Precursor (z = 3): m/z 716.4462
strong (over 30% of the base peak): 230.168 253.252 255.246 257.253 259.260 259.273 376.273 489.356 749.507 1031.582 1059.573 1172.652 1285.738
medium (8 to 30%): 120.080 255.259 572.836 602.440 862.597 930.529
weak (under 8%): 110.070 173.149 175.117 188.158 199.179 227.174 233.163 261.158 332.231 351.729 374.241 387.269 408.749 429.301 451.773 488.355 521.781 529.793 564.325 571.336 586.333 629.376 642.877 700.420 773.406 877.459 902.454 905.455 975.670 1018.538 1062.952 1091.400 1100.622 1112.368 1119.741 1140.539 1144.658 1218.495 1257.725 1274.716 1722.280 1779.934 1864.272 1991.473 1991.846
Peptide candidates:
1. [TMT6plex]-K[TMT6plex]DNNELLLFILK[TMT6plex] - very strong
PTMs: a TMT 6/10/11-plex tag on the N-terminus, a TMT 6/10/11-plex tag on K1 and a TMT 6/10/11-plex tag on K12 | Elemental formula: C92[13C]12H174N19[15N]3O25 | Monoisotopic mass: 2146.3334 Da | Error: -7.7 ppm | Intensity explained: 54% | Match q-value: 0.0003 | Measured neutral mass: 2146.317 Da | Order not fixed by the main ion series: K1-D2
Annotation: 120.080 immonium F | 199.179 internal LL-CO | 227.174 internal LL | 230.168 tag ion | 233.163 internal LF-CO | 261.158 internal LF | 351.729 b2(2+) | 374.241 internal LLF | 376.273 y1 | 408.749 b3(2+) | 489.356 y2 | 521.781 b5-NH3(2+) | 602.440 y3 | 749.507 y4 | 862.597 y5 | 930.529 b4 | 975.670 y6 | 1031.582 a5 | 1059.573 b5 | 1144.658 a6 | 1172.652 b6 | 1285.738 b7

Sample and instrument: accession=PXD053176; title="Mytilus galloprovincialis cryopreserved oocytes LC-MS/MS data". The sample analysed here came from Mytilus galloprovincialis. Sample conditions: material: oocytes; multiplexed conditions: seawater control, DMSO 1.5 M, ethylene glycol 1.5 M, each cryoprotectant with flash freezing or monitored slow freezing; fraction: 7. Peptides were generated by digestion with trypsin. Acquired on LTQ Orbitrap Elite.